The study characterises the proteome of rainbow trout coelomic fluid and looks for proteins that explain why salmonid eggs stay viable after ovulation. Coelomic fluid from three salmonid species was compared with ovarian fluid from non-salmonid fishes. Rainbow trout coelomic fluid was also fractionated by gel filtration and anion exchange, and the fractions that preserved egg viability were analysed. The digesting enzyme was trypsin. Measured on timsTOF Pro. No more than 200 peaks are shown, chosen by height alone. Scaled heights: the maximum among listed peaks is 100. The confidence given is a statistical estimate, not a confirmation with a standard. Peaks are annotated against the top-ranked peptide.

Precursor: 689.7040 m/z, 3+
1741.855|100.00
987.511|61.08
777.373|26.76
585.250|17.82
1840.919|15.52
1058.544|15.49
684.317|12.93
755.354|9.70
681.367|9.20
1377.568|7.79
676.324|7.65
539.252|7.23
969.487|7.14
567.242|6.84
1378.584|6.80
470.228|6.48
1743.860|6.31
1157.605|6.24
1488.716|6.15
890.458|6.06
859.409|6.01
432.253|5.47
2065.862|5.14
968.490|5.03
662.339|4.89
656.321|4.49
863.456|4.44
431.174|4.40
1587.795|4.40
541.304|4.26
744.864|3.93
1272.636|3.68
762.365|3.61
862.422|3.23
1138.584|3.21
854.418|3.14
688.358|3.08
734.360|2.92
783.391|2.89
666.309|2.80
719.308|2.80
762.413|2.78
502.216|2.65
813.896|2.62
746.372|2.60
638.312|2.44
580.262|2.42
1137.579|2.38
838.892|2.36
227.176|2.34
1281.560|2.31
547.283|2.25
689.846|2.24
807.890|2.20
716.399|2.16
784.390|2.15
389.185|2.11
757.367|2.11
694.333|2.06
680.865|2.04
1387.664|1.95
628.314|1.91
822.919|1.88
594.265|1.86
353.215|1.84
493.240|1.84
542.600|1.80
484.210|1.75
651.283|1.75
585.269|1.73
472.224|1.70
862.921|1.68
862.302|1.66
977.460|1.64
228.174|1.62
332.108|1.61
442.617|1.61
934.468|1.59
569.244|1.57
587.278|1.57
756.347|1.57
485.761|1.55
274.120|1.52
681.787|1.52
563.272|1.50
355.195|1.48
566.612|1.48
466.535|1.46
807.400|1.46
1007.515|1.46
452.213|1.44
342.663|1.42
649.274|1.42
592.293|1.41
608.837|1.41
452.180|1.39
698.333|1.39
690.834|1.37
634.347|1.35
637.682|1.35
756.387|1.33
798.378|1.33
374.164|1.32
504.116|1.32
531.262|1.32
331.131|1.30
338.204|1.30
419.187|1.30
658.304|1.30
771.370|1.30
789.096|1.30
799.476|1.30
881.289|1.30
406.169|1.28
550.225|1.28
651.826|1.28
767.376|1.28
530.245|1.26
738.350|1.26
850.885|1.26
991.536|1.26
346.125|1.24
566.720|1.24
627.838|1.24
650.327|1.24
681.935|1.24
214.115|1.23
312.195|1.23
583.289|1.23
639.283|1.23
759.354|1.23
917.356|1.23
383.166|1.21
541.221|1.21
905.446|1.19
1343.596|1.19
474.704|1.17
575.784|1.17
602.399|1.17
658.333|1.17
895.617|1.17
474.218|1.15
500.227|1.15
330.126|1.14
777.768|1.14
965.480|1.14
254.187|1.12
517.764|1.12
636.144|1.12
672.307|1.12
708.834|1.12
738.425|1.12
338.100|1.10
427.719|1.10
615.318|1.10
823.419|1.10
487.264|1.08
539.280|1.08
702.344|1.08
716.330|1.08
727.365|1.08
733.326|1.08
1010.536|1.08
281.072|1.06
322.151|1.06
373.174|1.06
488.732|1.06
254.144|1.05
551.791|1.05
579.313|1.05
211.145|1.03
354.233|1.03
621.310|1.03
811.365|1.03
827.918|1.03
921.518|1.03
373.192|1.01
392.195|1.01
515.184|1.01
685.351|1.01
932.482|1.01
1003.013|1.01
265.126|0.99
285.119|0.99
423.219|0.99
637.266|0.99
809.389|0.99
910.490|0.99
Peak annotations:
| m/z | ion |
|---|---|
| 432.253 | y3 |
| 547.283 | y4 |
| 676.324 | y5 |
| 777.373 | y6 |
| 389.185 | y6++ |
| 890.458 | y7 |
| 987.511 | y8 |
| 1058.544 | y9 |
| 1157.605 | y10 |
| 579.313 | y10++ |
| 1272.636 | y11 |
| 1387.664 | y12 |
| 694.333 | y12++ |
| 1488.716 | y13 |
| 744.864 | y13++ |
| 1587.795 | y14 |
| 822.919 | y15++ |
| 1741.855 | y16 |
| 1840.919 | y17 |
| 227.176 | b2 |
| 910.490 | b9 |
| 530.245 | y4-NH3 |
| 658.304 | y5-H2O |
| 759.354 | y6-H2O |
| 969.487 | y8-H2O |
| 628.314 | y11-NH3++ |
| 813.896 | y15-H2O++ |
| 862.422 | y16-H2O++ |
| 968.490 | y18-H2O++ |
| 991.536 | b10-H2O |
| 211.145 | internal PL |
| 332.108 | internal TDD |
| 346.125 | internal TED |
| 353.215 | internal VPGV |
| 355.195 | internal PGVT |
| 373.174 | internal GVTD |
| 431.174 | internal VTDD |
| 585.250 | internal PGVTDD |
| 823.419 | y15++ M+1 |
| 862.921 | y16-H2O++ M+1 |
Ranked matches:
- ILVPGVTDDVAPLTEDERK: 0.99
Chemical formula: C90H151N23O32
Precursor error: +0.3 ppm
Bond coverage: 15 of 18
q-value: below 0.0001